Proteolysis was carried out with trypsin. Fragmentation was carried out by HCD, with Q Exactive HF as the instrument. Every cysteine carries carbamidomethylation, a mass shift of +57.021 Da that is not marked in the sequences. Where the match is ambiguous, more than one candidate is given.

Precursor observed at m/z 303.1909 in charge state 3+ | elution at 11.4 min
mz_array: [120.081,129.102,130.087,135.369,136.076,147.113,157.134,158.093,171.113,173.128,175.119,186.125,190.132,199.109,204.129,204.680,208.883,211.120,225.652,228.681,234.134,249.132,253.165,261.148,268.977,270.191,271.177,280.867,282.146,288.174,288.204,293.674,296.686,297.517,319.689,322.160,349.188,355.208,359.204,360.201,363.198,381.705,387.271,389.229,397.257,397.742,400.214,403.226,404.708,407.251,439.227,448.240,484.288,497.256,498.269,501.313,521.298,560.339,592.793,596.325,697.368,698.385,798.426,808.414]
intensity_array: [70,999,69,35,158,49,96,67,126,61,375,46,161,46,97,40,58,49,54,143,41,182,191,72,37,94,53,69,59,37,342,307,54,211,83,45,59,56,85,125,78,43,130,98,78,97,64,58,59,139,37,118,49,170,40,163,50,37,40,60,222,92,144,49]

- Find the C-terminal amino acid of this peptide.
  Arginine, written R.

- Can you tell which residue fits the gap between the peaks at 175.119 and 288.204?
  Here the gap is 113.085, a match for leucine or isoleucine (L/I) with its residue mass of 113.084.

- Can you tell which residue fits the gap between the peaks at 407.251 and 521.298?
  Gap: 114.047 | Match: asparagine (N) | Residue mass: 114.043

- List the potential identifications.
  LRHNVIR
Estimated confidence: confident

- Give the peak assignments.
  y1-NH3	158.093
y1	175.119
b3++	204.129
b2-NH3	253.165
b4++	261.148
b2	270.191
y2-NH3	271.177
y2	288.204
precursor-NH3+++	297.517
y5++	319.689
y3	387.271
y6-NH3++	389.229
y6++	397.742
b3	407.251
y4-NH3	484.288
y4	501.313
b4	521.298

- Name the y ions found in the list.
  y1, y2, y3, y4, y5 and y6.

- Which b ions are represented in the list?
  b2, b3 and b4.

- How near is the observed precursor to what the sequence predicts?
  A theoretical m/z of 303.1910 puts the error at -0.3 ppm.